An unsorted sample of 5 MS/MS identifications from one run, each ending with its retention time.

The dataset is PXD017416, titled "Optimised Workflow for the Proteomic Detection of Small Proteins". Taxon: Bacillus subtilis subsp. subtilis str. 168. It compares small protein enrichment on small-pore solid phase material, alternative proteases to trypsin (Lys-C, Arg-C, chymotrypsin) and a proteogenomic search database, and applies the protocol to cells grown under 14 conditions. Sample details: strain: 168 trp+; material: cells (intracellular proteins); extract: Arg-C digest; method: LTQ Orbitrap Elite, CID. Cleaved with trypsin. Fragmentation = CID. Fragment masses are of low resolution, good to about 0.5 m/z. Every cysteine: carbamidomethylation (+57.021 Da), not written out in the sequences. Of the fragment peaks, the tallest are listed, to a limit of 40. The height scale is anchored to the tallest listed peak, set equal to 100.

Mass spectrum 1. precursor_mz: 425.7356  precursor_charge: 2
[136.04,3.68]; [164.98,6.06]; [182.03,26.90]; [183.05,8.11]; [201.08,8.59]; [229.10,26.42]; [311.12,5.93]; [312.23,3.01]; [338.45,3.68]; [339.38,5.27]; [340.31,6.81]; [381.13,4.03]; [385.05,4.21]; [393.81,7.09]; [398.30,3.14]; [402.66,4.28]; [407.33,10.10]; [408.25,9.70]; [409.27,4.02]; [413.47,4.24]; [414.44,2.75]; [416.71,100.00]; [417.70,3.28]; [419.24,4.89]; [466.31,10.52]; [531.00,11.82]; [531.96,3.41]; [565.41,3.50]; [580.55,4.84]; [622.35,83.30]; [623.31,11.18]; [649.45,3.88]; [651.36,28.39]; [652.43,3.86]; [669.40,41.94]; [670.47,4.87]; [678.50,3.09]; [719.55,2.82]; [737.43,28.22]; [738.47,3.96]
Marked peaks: y1 +Y = 182.03, y4 +KGV = 466.31, y5 +V = 565.41, y6 +G = 622.35, y7 +D = 737.43, b2 +ID = 229.10, b7 = 669.40, b7-H2O = 651.36, a2 = 201.08, parent-H2O++ = 416.71, imm. Y = 136.04, y6 13C = 623.31, b7 13C = 670.47, y7 13C = 738.47
Candidate: IDGVKGVY
Certainty: confident
Eluted at 24.3 min

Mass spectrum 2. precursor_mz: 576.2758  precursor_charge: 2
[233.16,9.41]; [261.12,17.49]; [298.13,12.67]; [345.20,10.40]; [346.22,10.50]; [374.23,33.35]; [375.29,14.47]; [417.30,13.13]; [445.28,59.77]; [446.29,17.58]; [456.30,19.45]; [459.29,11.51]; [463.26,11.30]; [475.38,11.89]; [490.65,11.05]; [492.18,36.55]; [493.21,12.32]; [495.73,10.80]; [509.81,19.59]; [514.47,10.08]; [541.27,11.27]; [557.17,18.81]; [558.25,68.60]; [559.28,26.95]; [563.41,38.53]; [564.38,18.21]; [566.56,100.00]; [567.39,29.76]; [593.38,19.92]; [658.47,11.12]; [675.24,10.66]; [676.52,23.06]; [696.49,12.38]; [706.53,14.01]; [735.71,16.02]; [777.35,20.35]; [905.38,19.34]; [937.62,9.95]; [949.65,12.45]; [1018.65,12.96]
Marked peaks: y5 = 593.38, y6 +L = 706.53, b4 = 345.20, b8 = 777.35, b9 +K = 905.38, b10 +I = 1018.65, b6-H2O = 541.27
Candidate: GGDDTLFAKID
Certainty: probable
Eluted at 40.3 min

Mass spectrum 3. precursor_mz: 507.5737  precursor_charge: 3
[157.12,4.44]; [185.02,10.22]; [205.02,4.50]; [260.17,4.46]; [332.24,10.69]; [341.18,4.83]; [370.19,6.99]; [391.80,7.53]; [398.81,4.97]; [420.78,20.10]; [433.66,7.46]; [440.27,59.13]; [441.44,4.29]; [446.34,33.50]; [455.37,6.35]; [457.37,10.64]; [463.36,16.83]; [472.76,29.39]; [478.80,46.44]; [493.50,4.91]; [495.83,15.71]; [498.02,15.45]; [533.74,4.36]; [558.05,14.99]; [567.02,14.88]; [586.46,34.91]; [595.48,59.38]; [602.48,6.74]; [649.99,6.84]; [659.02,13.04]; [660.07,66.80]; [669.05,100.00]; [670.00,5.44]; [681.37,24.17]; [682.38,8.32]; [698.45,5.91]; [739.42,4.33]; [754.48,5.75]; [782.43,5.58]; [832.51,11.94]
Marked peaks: y2 +AD = 205.02, y4 +LH = 455.37, y6 +PE = 681.37, y6++ = 341.18, y7 +T = 782.43, y7++ = 391.80, y11++ = 567.02, y12++ +G = 595.48, y13++ +F = 669.05, y14+++ +P = 478.80, b2 +SP = 185.02, b3 +F = 332.24, b5 +GG = 446.34, b7 +GV = 602.48, b8 +H = 739.42, b8++ = 370.19, b9++ +T = 420.78, b11++ +PE = 533.74, b13++ +LH = 659.02, b14+++ +A = 463.36, y11-H2O++ = 558.05, y12-H2O++ = 586.46, y13-H2O++ = 660.07, b13-H2O++ = 649.99, a2 = 157.12, y6 13C = 682.38
Candidate: SPFGGGVHTPELHAD
Certainty: confident
Eluted at 28.9 min

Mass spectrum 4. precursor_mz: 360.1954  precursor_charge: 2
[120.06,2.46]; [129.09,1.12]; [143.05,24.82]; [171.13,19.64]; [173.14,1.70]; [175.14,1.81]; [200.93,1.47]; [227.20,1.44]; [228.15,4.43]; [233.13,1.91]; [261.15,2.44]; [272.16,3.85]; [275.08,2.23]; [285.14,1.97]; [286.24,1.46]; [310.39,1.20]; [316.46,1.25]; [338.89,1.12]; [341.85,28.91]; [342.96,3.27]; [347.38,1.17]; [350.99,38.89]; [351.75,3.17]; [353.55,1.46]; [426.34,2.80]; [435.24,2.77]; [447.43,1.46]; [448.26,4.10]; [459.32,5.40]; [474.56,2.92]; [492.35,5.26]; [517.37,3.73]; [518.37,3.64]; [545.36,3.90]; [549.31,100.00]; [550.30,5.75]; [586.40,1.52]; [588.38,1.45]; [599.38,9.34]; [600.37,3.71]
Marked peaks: y2 +PR = 272.16, y3 +Y = 435.24, y4 +G = 492.35, y5 +G = 549.31, b2 +GI = 171.13, b3 +G = 228.15, b5 +GY = 448.26, b6 +P = 545.36, a2 = 143.05, a6 = 517.37, parent-H2O++ = 350.99, y5 13C = 550.30
Candidate: GIGGYPR
Certainty: confident
Eluted at 15.7 min

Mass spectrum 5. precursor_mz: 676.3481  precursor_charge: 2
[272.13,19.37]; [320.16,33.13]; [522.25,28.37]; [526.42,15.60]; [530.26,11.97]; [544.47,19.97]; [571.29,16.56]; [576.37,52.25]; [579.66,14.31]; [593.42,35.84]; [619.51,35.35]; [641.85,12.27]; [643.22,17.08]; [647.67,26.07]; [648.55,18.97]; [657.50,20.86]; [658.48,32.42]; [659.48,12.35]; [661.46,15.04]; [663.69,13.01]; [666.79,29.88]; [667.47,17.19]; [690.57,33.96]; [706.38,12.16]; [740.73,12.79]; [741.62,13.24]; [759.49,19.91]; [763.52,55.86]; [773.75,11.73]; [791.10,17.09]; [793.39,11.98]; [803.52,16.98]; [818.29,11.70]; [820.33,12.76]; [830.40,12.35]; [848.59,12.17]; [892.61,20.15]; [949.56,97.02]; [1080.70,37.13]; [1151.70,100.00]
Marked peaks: y4 = 522.25, y5 +A = 593.42, y6 +I = 706.38, y7 +G = 763.52, y8 +E = 892.61, y9 +G = 949.56, y10 +M = 1080.70, y11 +A = 1151.70, b3 +TVA = 272.13, b8 = 759.49, b9 +A = 830.40, b6-H2O = 571.29, y11++ or y5-NH3 = 576.37, parent-H2O++ = 667.47
Candidate: TVAMGEGIADLFK
Certainty: confident
Eluted at 51.5 min